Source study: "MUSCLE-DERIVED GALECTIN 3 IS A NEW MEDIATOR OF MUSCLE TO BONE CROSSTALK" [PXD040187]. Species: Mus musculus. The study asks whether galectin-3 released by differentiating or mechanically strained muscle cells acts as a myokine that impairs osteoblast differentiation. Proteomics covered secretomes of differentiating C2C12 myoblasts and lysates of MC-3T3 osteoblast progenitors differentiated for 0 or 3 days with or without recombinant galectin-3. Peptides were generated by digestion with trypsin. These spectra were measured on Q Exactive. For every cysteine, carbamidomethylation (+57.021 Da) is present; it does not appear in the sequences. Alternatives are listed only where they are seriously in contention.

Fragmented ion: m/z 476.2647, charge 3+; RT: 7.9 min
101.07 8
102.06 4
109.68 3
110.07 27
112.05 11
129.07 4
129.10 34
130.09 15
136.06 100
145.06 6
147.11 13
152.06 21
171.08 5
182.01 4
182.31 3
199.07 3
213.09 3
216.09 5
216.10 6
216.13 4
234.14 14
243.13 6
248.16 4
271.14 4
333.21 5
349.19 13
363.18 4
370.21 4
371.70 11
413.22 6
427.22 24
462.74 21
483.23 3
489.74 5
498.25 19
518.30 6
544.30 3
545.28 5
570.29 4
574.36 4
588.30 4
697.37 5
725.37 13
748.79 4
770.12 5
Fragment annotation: y1 +K = 147.11, y2 +S = 234.14, y3 +V = 333.21, y6 +AAV = 574.36, b2 +SG = 145.06, b6 = 588.30, b7 +H = 725.37, b7 2+ = 363.18, b8 2+ +Q = 427.22, b9 2+ +A = 462.74, b10 2+ +A = 498.25, y1-H2O = 129.10, y1-NH3 = 130.09, b6-H2O = 570.29, b10-NH3 2+ = 489.74, a3 = 216.13, a7 = 697.37, internal QAA = 271.14, internal QAAV = 370.21, immonium Q = 101.07, immonium H = 110.07
Likeliest peptide: SGVRSTHQAAVVSK
How sure: very high
Modified residues: none
Elemental formula: C59H103N21O20
Share of listed intensity explained: 50%
Bonds covered: 9 of 13
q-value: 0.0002
Measured neutral mass: 1425.772 Da
Order taken from the database: S1-G2, V3-T6